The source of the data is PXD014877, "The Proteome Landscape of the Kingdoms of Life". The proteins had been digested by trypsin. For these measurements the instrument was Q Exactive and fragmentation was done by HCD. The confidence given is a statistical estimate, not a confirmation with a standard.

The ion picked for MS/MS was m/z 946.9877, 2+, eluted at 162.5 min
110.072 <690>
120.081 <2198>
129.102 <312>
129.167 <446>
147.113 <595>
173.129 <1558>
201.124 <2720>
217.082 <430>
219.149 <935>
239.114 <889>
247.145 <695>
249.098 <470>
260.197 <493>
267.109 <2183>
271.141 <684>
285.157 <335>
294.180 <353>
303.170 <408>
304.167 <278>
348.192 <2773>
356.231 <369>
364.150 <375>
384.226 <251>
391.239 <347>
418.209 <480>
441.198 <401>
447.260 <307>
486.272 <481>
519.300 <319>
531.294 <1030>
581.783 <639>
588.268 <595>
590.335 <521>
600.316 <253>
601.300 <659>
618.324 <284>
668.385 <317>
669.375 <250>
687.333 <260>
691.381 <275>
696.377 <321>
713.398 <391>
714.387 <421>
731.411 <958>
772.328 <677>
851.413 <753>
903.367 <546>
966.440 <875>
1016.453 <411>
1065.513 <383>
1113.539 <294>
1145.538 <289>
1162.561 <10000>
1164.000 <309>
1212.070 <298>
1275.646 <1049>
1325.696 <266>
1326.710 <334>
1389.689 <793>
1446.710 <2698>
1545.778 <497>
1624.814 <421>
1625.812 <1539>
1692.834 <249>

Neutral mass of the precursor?
With 1.00728 as the proton mass, (m/z − 1.00728) × 2 = 1891.961 Da.

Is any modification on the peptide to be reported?
Yes, specifically carbamidomethylation on C11.

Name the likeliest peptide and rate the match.
  TVFVGNLPVDC[+57.0215]TAQMLK: 99%

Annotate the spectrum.
120.081: imm(F); 129.102: y1-H2O+; 147.113: y1+; 173.129: a2+; 201.124: b2+; 219.149: int. VF-CO; 247.145: int. VF; 260.197: y2+; 271.141: int. VGN; 285.157: int. GNL; 304.167: int. FVG; 348.192: b3+; 384.226: int. VGNL; 391.239: y3+; 418.209: int. FVGN; 447.260: b4+; 486.272: b5-H2O+; 519.300: y4+; 581.783: y10++; 590.335: y5+; 600.316: b6-H2O+; 601.300: b6-NH3+; 618.324: b6+; 691.381: y6+; 713.398: b7-H2O+; 714.387: b7-NH3+; 731.411: b7+; 851.413: y7+; 966.440: y8+; 1065.513: y9+; 1145.538: y10-NH3+; 1162.561: y10+; 1275.646: y11+; 1389.689: y12+; 1446.710: y13+; 1545.778: y14+; 1692.834: y15+

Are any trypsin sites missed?
None present.

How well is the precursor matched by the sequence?
With a calculated m/z of 946.9841, the error comes to +3.8 ppm.

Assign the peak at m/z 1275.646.
Peak at m/z 1275.646, assigned y11+: the last 11 residues (LPVDCTAQMLK), charge 1+.

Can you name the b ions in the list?
b2, b3, b4, b6 and b7.